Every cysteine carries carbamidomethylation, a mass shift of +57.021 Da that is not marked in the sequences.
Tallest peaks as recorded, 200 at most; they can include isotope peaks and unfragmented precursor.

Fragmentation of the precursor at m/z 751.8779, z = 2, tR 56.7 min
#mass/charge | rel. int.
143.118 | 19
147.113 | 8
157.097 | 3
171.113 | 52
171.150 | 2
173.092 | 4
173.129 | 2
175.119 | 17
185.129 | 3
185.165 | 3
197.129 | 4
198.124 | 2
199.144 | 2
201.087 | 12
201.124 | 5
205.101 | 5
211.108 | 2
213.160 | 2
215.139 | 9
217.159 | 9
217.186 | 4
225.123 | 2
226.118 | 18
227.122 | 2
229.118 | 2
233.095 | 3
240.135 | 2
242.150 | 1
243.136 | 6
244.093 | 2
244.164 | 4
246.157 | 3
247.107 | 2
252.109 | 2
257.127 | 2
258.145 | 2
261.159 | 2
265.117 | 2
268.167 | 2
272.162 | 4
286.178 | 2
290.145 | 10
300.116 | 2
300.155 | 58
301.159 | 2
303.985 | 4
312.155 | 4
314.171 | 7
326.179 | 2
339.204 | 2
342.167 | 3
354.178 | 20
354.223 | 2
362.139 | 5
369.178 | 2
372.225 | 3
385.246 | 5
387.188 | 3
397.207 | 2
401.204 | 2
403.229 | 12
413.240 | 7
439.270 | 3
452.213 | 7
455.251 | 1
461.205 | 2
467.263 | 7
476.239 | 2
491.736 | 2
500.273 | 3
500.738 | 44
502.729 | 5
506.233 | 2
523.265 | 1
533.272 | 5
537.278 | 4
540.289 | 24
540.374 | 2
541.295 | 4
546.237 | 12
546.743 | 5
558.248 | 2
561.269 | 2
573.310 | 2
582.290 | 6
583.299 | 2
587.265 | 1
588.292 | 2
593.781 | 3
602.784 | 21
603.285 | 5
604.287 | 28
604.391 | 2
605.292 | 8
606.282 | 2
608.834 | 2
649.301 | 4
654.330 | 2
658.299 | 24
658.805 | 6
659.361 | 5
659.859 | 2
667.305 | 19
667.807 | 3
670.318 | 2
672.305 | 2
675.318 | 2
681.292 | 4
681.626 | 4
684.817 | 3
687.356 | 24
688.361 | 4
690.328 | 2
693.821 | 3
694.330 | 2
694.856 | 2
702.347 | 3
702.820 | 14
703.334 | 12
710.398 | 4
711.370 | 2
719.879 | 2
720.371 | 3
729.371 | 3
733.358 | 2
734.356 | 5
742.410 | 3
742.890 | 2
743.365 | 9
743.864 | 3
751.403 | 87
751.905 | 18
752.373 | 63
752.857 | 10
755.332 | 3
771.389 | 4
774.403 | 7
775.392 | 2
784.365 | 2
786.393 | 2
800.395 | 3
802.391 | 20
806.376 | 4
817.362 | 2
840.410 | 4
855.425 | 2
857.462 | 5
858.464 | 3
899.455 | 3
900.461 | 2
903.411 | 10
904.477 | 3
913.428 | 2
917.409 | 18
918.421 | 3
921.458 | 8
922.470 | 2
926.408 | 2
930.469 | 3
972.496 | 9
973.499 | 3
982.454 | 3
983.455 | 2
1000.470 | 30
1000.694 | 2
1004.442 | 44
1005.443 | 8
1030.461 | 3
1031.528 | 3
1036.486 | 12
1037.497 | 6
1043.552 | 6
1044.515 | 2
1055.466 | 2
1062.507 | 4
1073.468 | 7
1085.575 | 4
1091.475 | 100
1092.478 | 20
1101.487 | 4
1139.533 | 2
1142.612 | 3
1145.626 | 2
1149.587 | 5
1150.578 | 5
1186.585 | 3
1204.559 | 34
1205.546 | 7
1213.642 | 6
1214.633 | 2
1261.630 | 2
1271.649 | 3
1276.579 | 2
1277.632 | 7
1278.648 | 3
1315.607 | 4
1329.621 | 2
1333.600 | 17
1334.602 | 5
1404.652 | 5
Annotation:
* 604.287 = y5+
* 540.289 = y5-CH4SO+
* 354.178 = b3+
* 226.118 = b2+
* 175.119 = y1+
* 1036.486 = y9+
* 743.365 = precursor-NH3++
* 972.496 = y9-CH4SO+
* 605.292 = y5+ isotope
* 921.458 = y8+
* 774.403 = y7+
* 1277.632 = y11+
* 467.263 = b4+
* 1037.497 = y9+ isotope
* 582.290 = b5+
* 1213.642 = y11-CH4SO+
* 857.462 = y8-CH4SO+
* 1149.587 = y10+
* 1085.575 = y10-CH4SO+
* 541.295 = y5-CH4SO+ isotope
* 710.398 = y7-CH4SO+
* 973.499 = y9-CH4SO+ isotope
* 800.395 = b7+
* 743.864 = precursor-NH3++ isotope
* 858.464 = y8-CH4SO+ isotope
* 899.455 = b8+
* 439.270 = a4+
* 198.124 = a2+
* 227.122 = b2+ isotope
* 326.179 = a3+
* 900.461 = b8+ isotope
* 719.879 = precursor-CH4SO++
* 583.299 = b5+ isotope
* 587.265 = y5-NH3+
Leading candidate: PQQIDFAVPANM[Oxidation]R
Assignment confidence: 65%
Competing matches: PQQIDFAVP[Oxidation]ANMR - 15%
The doubt is over which residue is modified.
Protein: Persulfide dioxygenase ETHE1, mitochondrial (ETHE1, Q3T094) | Protein positions: 234-246 | Protein's organism: Bos taurus

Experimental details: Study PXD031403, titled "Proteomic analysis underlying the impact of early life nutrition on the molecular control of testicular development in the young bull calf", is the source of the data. The sample was taken from Bos taurus. Proteolytic enzyme: trypsin. Fragment spectra were generated by HCD and measured on Q Exactive.